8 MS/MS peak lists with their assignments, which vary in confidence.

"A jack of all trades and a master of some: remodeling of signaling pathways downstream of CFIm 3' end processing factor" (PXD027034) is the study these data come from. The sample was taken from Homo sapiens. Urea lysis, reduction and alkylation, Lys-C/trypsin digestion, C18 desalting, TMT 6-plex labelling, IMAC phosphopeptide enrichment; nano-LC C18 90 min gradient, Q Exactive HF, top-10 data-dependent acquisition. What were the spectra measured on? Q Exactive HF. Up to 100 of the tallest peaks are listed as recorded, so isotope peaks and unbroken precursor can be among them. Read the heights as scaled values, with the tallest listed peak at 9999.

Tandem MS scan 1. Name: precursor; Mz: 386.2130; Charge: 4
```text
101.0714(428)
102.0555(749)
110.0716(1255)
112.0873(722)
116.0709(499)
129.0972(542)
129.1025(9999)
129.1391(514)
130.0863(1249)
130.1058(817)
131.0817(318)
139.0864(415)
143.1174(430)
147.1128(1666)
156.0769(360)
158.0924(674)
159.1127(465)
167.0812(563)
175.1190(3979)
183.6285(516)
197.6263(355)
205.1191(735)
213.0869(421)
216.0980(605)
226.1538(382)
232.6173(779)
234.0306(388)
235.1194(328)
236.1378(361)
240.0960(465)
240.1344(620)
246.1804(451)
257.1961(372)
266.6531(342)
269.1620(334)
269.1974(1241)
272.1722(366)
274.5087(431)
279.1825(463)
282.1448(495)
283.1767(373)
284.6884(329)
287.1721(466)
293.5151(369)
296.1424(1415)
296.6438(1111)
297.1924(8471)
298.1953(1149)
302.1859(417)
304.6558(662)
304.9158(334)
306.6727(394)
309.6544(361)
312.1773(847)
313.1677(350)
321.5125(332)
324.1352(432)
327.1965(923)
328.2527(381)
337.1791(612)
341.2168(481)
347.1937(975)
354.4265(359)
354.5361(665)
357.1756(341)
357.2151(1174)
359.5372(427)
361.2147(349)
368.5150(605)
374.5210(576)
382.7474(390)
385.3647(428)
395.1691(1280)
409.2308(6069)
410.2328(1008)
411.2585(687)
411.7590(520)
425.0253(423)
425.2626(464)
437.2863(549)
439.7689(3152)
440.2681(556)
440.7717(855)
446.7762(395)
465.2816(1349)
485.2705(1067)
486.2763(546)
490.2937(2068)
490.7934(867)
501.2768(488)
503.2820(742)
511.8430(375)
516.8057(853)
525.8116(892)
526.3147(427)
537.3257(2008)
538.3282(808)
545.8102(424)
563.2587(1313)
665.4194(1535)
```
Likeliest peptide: unidentified

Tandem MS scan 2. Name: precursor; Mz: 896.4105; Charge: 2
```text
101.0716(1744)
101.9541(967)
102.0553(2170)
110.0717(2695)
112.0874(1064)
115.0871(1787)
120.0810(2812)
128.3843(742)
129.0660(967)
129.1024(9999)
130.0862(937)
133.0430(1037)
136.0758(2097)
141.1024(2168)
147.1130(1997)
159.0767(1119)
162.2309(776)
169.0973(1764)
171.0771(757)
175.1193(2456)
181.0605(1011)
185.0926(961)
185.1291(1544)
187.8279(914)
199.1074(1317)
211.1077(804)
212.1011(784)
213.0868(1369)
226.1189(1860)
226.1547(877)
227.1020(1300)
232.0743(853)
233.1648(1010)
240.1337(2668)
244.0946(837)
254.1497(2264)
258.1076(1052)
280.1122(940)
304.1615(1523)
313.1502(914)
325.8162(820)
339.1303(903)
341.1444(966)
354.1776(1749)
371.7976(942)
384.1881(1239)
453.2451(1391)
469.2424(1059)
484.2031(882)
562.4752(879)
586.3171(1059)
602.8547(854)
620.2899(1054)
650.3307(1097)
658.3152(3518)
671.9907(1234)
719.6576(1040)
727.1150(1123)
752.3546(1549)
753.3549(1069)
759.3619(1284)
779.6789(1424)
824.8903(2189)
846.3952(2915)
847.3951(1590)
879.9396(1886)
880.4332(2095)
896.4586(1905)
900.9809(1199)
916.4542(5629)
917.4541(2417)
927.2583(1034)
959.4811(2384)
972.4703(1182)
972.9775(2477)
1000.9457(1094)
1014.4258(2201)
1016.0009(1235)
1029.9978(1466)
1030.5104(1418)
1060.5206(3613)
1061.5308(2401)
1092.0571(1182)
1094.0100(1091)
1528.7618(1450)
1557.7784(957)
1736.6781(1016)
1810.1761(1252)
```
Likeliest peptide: unidentified

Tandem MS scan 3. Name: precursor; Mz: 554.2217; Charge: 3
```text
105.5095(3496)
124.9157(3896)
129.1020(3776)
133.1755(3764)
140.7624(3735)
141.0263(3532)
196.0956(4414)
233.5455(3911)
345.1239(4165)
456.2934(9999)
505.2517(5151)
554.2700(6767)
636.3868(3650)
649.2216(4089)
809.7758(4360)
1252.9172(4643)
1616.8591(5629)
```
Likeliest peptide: no reliable match

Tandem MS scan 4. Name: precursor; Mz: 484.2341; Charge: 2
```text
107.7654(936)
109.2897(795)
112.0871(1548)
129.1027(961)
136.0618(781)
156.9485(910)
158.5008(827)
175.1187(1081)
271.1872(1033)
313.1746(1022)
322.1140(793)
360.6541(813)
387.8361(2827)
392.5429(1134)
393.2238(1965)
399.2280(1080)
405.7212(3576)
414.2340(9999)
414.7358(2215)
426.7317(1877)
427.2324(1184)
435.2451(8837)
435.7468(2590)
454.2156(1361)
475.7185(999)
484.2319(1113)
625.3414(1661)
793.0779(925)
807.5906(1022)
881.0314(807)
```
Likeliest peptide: unidentified

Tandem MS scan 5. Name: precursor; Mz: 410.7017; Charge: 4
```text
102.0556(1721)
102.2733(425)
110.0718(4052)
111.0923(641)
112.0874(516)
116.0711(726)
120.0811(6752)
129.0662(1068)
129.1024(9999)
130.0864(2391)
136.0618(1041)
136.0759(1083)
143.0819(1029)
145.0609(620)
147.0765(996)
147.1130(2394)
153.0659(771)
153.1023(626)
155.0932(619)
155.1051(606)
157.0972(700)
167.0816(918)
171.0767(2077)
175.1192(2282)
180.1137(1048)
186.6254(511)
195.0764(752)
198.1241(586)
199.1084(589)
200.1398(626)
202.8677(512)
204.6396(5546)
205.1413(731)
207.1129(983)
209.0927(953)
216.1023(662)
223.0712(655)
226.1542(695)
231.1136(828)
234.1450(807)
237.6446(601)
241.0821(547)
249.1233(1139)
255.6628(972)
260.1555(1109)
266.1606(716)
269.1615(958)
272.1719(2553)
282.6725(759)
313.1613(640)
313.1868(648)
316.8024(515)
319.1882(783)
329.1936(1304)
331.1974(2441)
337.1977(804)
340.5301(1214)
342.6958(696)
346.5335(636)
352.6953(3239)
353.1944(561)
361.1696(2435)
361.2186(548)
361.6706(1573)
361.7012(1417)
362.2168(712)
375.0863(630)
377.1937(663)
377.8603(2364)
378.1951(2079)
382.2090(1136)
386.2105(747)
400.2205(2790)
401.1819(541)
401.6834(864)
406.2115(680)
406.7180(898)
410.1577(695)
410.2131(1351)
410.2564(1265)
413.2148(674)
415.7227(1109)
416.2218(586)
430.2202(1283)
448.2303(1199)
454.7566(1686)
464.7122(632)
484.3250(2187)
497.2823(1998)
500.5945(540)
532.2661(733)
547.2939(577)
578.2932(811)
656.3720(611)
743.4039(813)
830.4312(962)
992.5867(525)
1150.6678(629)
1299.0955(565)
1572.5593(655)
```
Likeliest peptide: HKAVEFSSGAKS[+79.9663]PSK (prob. 70%) / HKAVEFS[+79.9663]SGAKSPSK (prob. 20%) / HKAVEFSS[+79.9663]GAKSPSK (prob. 5%)
Peak identities (best match): 102.0556 = imm E; 110.0718 = imm H; 120.0811 = imm F; 129.1024 = y1-H2O; 130.0864 = y1-NH3; 147.1130 = y1; 157.0972 = y3-H2O++; 216.1023 = internal-SGA; 234.1450 = y2; 266.1606 = b2; 313.1868 = y3-H2O; 319.1882 = b3-H2O; 331.1974 = y3; 337.1977 = b3; 386.2105 = p-H3PO4++++; 415.7227 = y9-H3PO4++; 416.2218 = y9-H3PO4++ iso1; 464.7122 = y9++; 547.2939 = b5-H2O; 656.3720 = y7-H3PO4; 743.4039 = y8-H3PO4; 830.4312 = y9-H3PO4

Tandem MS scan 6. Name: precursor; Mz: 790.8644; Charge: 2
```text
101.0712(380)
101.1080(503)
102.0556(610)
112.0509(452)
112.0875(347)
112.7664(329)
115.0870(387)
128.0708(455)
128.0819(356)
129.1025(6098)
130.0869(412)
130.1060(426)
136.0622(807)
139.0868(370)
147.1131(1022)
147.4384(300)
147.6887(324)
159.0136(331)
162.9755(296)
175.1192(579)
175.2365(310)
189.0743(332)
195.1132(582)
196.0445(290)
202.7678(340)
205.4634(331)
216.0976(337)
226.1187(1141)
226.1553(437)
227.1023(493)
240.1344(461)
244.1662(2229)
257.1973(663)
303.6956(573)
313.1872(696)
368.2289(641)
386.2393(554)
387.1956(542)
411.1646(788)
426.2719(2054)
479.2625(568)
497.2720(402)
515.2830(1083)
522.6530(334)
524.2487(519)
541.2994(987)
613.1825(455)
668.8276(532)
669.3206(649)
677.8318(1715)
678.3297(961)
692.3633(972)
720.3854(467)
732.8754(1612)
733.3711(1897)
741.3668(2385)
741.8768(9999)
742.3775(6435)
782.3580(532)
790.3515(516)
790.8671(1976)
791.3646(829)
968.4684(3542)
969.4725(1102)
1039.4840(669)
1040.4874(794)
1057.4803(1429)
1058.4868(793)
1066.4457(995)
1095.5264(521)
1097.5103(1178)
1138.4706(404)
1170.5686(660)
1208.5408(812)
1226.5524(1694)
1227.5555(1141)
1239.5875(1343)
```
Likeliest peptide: no peptide assigned

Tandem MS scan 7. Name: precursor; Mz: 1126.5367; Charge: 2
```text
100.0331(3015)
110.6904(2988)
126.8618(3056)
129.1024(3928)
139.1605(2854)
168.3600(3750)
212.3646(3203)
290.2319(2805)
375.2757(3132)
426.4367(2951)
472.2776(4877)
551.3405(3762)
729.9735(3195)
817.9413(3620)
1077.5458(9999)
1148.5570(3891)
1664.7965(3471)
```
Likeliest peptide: no reliable match

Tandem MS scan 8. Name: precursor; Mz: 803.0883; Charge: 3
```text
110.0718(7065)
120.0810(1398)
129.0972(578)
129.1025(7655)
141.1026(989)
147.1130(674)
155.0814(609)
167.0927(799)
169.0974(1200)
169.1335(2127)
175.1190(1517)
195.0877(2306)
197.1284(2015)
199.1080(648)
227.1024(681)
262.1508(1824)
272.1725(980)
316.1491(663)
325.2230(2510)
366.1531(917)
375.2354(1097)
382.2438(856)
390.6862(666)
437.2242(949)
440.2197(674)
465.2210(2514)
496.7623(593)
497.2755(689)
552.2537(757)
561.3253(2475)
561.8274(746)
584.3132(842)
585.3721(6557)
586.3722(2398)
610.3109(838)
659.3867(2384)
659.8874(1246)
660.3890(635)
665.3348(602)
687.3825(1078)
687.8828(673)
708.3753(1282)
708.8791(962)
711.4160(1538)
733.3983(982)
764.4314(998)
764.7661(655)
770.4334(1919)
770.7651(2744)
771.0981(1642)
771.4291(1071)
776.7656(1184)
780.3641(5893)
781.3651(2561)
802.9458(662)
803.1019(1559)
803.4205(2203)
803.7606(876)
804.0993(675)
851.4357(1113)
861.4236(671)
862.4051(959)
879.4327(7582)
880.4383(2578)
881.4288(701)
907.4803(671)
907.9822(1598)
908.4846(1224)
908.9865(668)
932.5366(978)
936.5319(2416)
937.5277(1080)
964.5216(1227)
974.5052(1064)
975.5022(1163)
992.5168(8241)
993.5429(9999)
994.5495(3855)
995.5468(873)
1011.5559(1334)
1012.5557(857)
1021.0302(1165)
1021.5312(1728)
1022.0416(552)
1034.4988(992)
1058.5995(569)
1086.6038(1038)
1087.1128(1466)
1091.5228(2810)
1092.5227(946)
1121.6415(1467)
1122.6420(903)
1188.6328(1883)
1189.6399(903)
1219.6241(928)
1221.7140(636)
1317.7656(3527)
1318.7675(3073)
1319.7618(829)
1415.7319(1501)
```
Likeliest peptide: HGGNVSLDVLPVKGPQGS[+79.9663]PLLSR (prob. 99%)
Chemical formula: C102H172N31O34P; Bond coverage: 15 of 22
Peak identities: 110.0718 = imm H; 155.0814 = internal-GP; 167.0927 = a2; 169.1335 = internal-PV-CO; 175.1190 = y1; 195.0877 = b2; 197.1284 = internal-PV; 262.1508 = y2; 316.1491 = internal-SLD; 325.2230 = internal-PVK; 366.1531 = b4; 375.2354 = y3; 382.2438 = internal-PVKG; 390.6862 = b8++; 437.2242 = a5; 440.2197 = b9++; 465.2210 = b5; 496.7623 = b10++; 497.2755 = y10-H3PO4++; 552.2537 = b6; 561.3253 = y11-H3PO4++; 561.8274 = y11-H3PO4++ iso1; 585.3721 = y5; 586.3722 = y5 iso1; 610.3109 = y11++; 659.3867 = y13-H3PO4++; 659.8874 = y13-H3PO4++ iso1; 660.3890 = y13-H3PO4++ iso2; 665.3348 = b7; 687.3825 = b14++; 687.8828 = b14++ iso1; 708.3753 = y13++; 708.8791 = y13++ iso1; 711.4160 = y7-H3PO4; 770.4334 = p-H3PO4+++; 770.7651 = p-H3PO4+++ iso1; 771.0981 = p-H3PO4+++ iso2; 771.4291 = p-H3PO4+++ iso3; 780.3641 = b8; 781.3651 = b8 iso1; 851.4357 = a9; 861.4236 = b9-H2O; 862.4051 = b9-NH3; 879.4327 = b9; 880.4383 = b9 iso1; 881.4288 = b9 iso2; 936.5319 = y9-H3PO4; 937.5277 = y9-H3PO4 iso1; 964.5216 = a10; 974.5052 = b10-H2O; 975.5022 = b10-H2O iso1; 992.5168 = b10; 993.5429 = y10-H3PO4; 994.5495 = y10-H3PO4 iso1; 995.5468 = y10-H3PO4 iso2; 1034.4988 = y9; 1086.6038 = y22-H3PO4++; 1087.1128 = y22-H3PO4++ iso1; 1091.5228 = y10; 1092.5227 = y10 iso1; 1121.6415 = y11-H3PO4; 1122.6420 = y11-H3PO4 iso1; 1188.6328 = b12; 1189.6399 = b12 iso1; 1219.6241 = y11; 1317.7656 = y13-H3PO4; 1318.7675 = y13-H3PO4 iso1; 1319.7618 = y13-H3PO4 iso2; 1415.7319 = y13